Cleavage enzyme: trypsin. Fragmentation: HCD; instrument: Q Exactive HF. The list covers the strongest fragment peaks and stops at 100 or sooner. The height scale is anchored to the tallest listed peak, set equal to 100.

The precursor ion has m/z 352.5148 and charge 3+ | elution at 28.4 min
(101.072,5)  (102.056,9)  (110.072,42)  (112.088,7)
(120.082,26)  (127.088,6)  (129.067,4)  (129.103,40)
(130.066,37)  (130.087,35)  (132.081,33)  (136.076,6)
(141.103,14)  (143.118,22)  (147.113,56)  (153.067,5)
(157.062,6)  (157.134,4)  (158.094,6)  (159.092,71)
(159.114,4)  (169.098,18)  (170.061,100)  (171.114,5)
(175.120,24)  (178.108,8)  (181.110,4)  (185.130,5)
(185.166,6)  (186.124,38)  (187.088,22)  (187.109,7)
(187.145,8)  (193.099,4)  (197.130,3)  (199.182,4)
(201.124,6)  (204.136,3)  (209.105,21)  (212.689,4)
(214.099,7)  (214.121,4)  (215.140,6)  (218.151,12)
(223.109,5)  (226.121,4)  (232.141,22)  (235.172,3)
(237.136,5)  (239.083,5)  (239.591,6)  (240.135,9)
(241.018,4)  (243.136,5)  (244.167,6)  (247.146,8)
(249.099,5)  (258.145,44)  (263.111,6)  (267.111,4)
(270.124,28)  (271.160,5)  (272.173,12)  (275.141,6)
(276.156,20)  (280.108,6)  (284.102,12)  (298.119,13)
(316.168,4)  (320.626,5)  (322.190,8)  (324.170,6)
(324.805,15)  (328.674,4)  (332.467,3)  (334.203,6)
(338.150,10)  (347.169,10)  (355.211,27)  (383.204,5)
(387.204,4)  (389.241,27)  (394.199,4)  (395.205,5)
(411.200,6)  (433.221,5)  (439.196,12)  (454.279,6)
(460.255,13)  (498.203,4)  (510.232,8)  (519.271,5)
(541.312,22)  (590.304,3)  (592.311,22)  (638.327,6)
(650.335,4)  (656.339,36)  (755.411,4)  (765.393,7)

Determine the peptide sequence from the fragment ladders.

The precursor's neutral mass is 1054.523 Da, given m/z 352.5148 and charge 3+.

y series, read from the C-terminus, starting from water plus a proton (19.018):
y1 147.113: +128.095 = K
y2 218.151: +71.038 = A
y3 355.211: +137.060 = H
y4 454.279: +99.068 = V
y5 541.312: +87.033 = S
y6 656.339: +115.027 = D
y7 755.411: +99.072 = V
MH+ minus the last y ion: 300.12 = a mass that would fit H + Y, or N + W

That gives [gap 300.12]VDSVHAK; these steps do not settle the rest.

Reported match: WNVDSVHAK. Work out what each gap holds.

WN weighs 300.122, for the gap of 300.12.
The whole peptide comes to 1054.520 Da, against 1054.523 measured.

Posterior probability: 99%
Assigned peaks:
110.072 imm H
129.103 y1-H2O
130.087 y1-NH3
147.113 y1
159.092 imm W
178.108 y3++
201.124 y2-NH3
218.151 y2
271.160 y5++
284.102 b2-NH3
324.170 internal SVH
328.674 y6++
355.211 y3
395.205 internal SVHA
439.196 internal DSVH
454.279 y4
498.203 b4-NH3
541.312 y5
638.327 y6-H2O
656.339 y6
755.411 y7